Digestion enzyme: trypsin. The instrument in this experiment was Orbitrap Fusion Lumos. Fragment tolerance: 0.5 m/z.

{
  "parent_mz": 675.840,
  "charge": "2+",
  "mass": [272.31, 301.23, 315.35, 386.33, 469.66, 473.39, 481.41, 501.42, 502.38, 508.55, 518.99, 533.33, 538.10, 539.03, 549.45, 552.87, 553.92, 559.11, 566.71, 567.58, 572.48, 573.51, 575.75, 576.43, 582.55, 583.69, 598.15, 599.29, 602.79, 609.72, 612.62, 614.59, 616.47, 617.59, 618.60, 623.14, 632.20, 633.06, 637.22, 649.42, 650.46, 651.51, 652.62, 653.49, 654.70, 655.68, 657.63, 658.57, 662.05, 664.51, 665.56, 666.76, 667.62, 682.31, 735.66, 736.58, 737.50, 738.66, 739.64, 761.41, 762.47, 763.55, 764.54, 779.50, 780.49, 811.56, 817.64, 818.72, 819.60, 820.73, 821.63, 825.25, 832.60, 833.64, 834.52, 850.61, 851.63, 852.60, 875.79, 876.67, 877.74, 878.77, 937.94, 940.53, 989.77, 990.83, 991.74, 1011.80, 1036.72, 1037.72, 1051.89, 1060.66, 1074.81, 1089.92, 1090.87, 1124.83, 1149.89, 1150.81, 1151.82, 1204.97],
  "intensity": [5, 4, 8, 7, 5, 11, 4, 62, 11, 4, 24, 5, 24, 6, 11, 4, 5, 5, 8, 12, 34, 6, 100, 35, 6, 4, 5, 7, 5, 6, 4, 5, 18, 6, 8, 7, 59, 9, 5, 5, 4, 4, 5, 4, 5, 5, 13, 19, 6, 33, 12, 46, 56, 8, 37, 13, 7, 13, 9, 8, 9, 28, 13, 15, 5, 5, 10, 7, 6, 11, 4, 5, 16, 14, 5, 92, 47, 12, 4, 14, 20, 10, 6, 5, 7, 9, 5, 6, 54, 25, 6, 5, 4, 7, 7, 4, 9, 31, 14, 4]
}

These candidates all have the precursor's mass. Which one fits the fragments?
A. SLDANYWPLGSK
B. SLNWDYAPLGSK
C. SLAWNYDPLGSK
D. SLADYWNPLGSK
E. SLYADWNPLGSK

Answer: B, SLNWDYAPLGSK.

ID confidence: 0.99
Matched peaks:
572.48	y6
735.66	y7 +Y
850.61	y8 +D
1036.72	y9 +W
518.99	y9^2
1150.81	y10 +N
315.35	b3 +SLN
616.47	b5 +WD
779.50	b6 +Y
1060.66	b9 +APL
761.41	b6-H2O
762.47	b6-NH3
473.39	a4
501.42	y5 or b4
832.60	y8-H2O or b7-H2O
666.76	p-H2O^2
573.51	y6+i
617.59	b5+i
736.58	y7+i
780.49	b6+i
851.63	y8+i
1037.72	y9+i
1151.82	y10+i